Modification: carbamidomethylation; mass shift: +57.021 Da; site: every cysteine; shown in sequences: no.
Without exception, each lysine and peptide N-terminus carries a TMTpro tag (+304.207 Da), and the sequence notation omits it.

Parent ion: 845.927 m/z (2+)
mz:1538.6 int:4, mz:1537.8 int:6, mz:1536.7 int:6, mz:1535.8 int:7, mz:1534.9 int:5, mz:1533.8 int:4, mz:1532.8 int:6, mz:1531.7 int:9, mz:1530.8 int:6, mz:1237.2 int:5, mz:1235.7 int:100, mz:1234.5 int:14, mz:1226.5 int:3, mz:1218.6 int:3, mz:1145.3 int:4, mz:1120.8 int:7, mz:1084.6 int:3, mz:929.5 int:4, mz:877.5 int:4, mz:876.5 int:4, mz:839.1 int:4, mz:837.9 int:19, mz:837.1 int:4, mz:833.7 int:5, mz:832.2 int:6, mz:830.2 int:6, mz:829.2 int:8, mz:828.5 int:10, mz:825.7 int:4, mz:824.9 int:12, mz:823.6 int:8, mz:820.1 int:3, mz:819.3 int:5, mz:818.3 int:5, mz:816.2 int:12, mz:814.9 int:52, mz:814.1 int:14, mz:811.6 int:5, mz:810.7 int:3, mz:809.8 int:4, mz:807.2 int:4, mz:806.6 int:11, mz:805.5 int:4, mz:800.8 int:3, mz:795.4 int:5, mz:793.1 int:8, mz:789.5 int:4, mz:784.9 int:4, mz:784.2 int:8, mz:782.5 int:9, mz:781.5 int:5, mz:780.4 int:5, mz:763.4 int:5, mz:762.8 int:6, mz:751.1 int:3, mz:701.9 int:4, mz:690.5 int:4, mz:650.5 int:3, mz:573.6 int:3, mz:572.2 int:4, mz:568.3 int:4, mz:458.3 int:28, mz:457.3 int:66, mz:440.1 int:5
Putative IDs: {"CNAIINEDPNAR": "90%"}
Modifications: only the fixed ones | Formula: C63[13C]7H116N20[15N]2O24S | Monoisotopic mass: 1689.8429 Da | Matched intensity: 26% | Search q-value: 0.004 | From protein: Kinesin-like protein KIF1C (KIF1C, O43896) | Protein positions: 350-361 | Observed mass: 1689.839 Da | Residues whose order the peaks leave open: N2-A3, N6-E7, P9-R12
Peak labels: 457.3 [y4], 572.2 [y5], 1226.5 [y11], 650.5 [b3], 763.4 [b4], 876.5 [b5], 1234.5 [b8], 440.1 [y4-NH3], 837.1 [precursor-H2O²⁺], 837.9 [precursor-NH3²⁺], 458.3 [y4 M+1]

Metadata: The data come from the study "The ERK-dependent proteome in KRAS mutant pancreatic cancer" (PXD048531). Sample species: Homo sapiens. Experimental condition: material: cultured cells; health: pancreatic ductal adenocarcinoma (KRAS mutant); extract: total peptides (global proteome); multiplexed conditions: SCH772984 1 uM vs vehicle (DMSO), 1 h and 24 h; fraction: 8. Cleaved with trypsin. Setup: Orbitrap Fusion Lumos, CID. Fragment tolerance: 0.5 m/z.